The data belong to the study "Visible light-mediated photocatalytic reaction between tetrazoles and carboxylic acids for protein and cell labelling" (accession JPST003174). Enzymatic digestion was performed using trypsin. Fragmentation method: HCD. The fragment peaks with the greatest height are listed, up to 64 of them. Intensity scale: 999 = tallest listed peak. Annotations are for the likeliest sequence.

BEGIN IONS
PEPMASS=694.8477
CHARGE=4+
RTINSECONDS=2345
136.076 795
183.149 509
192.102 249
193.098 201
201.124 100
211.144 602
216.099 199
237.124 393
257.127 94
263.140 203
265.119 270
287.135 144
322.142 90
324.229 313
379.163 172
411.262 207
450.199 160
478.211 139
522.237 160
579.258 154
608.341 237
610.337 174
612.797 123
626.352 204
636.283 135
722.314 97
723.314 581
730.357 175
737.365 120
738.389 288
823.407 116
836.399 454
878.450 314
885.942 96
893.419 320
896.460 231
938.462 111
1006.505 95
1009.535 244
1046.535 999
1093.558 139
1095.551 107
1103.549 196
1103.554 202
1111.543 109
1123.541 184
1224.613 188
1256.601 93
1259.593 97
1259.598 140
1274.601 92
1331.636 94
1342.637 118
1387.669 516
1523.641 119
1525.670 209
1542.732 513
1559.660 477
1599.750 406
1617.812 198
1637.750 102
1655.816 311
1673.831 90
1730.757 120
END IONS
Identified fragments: no ion series assigned
Peptide call: no reliable match
Neutral mass: 2775.362 Da